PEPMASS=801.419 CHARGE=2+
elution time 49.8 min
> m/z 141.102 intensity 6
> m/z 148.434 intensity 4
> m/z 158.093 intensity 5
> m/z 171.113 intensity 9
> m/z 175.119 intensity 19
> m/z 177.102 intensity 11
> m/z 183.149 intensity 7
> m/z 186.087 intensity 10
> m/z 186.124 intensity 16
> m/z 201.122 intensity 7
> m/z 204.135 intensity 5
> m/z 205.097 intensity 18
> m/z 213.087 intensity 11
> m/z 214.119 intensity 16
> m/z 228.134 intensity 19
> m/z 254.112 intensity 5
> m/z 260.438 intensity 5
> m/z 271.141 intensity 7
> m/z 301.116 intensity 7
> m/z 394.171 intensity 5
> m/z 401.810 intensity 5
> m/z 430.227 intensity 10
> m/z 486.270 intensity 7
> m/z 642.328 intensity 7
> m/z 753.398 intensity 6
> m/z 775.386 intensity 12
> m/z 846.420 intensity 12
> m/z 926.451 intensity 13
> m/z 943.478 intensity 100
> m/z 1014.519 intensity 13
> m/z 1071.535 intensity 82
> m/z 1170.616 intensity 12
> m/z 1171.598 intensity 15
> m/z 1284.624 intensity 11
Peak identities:
y1	175.119
y8	775.386
y9	846.420
y10	943.478
y11	1014.519
y12	1071.535
b2	205.097
y1-NH3	158.093
y10-NH3	926.451
b7-NH3	642.328
a2	177.102
internal AV	171.113
internal NA	186.087
internal NV-CO	186.124
internal NV	214.119
internal IN	228.134
internal NVG	271.141
Likeliest peptide: GFINVGAPAGGMNAAVR (prob. 0.90)
Molecular formula: C69H112N22O20S
Intensity explained: 74%
Protein's organism: Madurella mycetomatis
Measured neutral mass: 1600.823 Da
Termini: one end was not made by the enzyme
Stretches of unproven order: G1-F2, I3-V5, G10-V16

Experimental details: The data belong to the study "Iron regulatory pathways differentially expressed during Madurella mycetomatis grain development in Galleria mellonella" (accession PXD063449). The sample was obtained from Madurella mycetomatis. Sample details: strain: MM55; material: mycelia; treatment: iron limitation; time: 7 days; medium: iron-deplete yeast nitrogen base with glucose and glutamine, pH 6.5; extract: SDS lysate, FASP tryptic digest. The digesting enzyme was trypsin. Precursors were fragmented using HCD; instrument: Q Exactive.